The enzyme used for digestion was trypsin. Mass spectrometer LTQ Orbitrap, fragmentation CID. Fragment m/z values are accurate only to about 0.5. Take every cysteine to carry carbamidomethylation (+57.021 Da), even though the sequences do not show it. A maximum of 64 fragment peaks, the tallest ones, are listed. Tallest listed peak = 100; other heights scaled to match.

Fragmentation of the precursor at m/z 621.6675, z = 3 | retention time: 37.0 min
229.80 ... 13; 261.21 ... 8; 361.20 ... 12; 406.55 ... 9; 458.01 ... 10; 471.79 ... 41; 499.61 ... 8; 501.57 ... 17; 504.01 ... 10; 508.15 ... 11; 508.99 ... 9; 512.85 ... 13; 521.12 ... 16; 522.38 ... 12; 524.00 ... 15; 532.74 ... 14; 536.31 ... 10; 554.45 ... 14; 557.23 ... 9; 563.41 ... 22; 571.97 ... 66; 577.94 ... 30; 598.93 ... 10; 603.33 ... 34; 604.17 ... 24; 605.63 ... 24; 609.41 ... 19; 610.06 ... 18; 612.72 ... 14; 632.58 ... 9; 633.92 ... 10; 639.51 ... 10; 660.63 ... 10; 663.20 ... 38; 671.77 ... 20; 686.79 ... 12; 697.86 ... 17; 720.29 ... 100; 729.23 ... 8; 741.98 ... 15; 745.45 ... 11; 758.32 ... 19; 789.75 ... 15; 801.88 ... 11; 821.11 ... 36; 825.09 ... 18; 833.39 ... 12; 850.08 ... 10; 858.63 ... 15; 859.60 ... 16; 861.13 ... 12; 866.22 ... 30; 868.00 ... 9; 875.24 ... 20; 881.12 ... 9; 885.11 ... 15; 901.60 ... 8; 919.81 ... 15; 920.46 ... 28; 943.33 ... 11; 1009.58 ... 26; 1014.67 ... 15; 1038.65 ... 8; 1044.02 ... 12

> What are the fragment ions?
ion	m/z
y4	521.12
y4++	261.21
y6	663.20
y7	720.29
y8	821.11
y9	920.46
b9	943.33
b9++	471.79
b11++	571.97
b14++	671.77
b15++	745.45
b16++	801.88

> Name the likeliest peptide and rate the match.
* EKTGLDEAVVTGAAFINK (confidence 0.99)

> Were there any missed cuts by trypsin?
Count: 1. Location: after K2.

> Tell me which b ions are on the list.
b9, b11, b14, b15 and b16.